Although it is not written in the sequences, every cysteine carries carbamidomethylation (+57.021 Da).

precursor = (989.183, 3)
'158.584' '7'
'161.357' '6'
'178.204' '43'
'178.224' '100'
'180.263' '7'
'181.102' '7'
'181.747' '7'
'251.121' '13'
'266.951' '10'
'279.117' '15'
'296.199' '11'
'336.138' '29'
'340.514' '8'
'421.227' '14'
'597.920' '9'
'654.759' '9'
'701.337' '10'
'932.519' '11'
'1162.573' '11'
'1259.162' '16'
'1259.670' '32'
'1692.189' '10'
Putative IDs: {"MFGIPVVVAVNAFK[+114.0429]TDTESELDLISR": "weak"}
Assigned peaks:
251.121: a2
279.117: b2
296.199: int(PVV)
336.138: b3
932.519: y8
1259.162: y22++
1259.670: y22++ M+1

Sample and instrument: Organism of origin: Homo sapiens. Sample details: strain: HEK293T; material: cells; genotype: mysterin RING finger and RZ finger mutant (H4014N/H4509A) overexpression; extract: K-ε-GG ubiquitin remnant peptide enrichment. Protein cleavage by trypsin. Instrument: Orbitrap Fusion Lumos, HCD.